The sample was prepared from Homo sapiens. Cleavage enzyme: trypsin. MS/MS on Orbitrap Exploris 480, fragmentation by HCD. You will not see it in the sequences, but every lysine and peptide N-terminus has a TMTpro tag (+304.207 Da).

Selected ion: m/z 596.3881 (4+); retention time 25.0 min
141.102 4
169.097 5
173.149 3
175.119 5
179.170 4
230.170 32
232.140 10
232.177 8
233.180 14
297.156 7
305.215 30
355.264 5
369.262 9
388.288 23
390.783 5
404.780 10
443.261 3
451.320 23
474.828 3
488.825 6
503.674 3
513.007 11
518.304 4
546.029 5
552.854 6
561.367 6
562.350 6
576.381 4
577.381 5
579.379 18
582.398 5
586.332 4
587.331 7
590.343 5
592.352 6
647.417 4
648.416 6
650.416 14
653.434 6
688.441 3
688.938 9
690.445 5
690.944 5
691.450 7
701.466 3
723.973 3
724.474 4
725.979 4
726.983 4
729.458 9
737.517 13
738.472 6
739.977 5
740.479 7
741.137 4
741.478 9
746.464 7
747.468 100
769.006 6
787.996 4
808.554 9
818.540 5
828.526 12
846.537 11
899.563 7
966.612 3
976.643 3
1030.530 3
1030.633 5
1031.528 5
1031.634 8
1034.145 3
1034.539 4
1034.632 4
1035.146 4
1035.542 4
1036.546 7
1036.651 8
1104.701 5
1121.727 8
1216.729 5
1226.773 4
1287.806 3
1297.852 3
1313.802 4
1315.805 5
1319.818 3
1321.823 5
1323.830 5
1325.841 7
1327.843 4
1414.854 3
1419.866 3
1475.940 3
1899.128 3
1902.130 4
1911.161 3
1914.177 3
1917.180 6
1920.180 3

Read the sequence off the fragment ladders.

The neutral mass calculated from the precursor m/z 596.3881 and charge 4+ is 2381.523 Da.

Reading from the C-terminal end, the y series starts at water plus a proton (19.018):
y1 451.320: +432.302 = K(+304.21)
y2 579.379: +128.059 = Q
y3 650.416: +71.037 = A
y4 747.468: +97.052 = P
y5 846.537: +99.069 = V
End of the y ladder to MH+: 1535.99 = a gap, not read here

Reading the b ions from the N-terminus, with a proton (1.007) as the start:
b1 737.517: +736.510 = K(+304.21) with the terminal +304.21
b2 808.554: +71.037 = A
b4 976.643: +168.089 = a mass that would fit A + P
b5 1104.701: +128.058 = Q

From b 1104.701, y 846.537 and the neutral mass: 432.30 = K(+304.21)

From these steps alone: KA[168.089]QKVPAQK.

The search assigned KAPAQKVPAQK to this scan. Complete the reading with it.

168.089: PA, 168.090 by calculation
The peptide's calculated mass is 2381.526 Da.

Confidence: confident
Peak annotations: 747.468 [y4], 305.215 [cleaved tag], 451.320 [y1], 579.379 [y2], 650.416 [y3], 737.517 [b1], 828.526 [internal PAQKV], 846.537 [y5], 513.007 [b6^3], 404.780 [b2^2], 369.262 [b1^2], 729.458 [y4-H2O], 808.554 [b2], 297.156 [internal PAQ], 769.006 [b6^2], 552.854 [b5^2], 562.350 [y2-NH3], 561.367 [y2-H2O], 488.825 [b4^2], 546.029 [b7^3], 818.540 [b7^2], 1104.701 [b5], 787.996 [y9^2], 976.643 [b4], 966.612 [b10^2]